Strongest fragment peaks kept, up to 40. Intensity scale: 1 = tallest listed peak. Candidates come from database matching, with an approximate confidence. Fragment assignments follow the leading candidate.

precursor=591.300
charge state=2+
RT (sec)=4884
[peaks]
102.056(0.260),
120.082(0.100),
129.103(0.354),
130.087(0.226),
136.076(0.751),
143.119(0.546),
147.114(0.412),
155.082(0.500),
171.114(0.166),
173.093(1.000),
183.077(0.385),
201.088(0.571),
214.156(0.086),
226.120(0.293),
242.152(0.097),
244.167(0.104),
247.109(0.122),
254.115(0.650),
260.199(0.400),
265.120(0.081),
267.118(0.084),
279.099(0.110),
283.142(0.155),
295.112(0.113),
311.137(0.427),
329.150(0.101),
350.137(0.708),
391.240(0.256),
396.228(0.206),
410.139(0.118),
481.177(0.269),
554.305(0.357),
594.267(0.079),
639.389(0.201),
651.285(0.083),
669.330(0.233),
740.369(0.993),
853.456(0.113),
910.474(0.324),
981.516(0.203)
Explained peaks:
147.114	y1 +K
260.199	y2 +I
391.240	y3 +M
554.305	y4 +Y
669.330	y5 +D
740.369	y6 +A
853.456	y7 +I
910.474	y8 +G
981.516	y9 +A
201.088	b2 +EA
329.150	b4 +AG
129.103	y1-H2O
130.087	y1-NH3
183.077	b2-H2O
254.115	b3-H2O
311.137	b4-H2O
102.056	a1
173.093	a2
143.119	int(GI-CO)
171.114	int(GI)
242.152	int(AGI)
267.118	int(YM-CO)
279.099	int(DY)
295.112	int(YM)
350.137	int(ADY)
410.139	int(DYM)
481.177	int(ADYM)
136.076	immonium Y
Best candidate: EAAGIADYMIK (confidence 99%)
PTMs: none; Formula: C52H84N12O17S; Share of listed intensity explained: 84%; Bond coverage: 9 of 10; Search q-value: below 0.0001; From protein: protein disulfide-isomerase (PDI1, A0A1D8PR99); Position in protein: 134-144; Taxon: Candida albicans; Order not shown by the fragments: E1-A2

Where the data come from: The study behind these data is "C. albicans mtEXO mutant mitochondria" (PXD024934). Sample species: Candida albicans. The sample: material: isolated mitochondria; extract: FASP trypsin digest. enzyme=trypsin. Measured on LTQ Orbitrap Elite (HCD).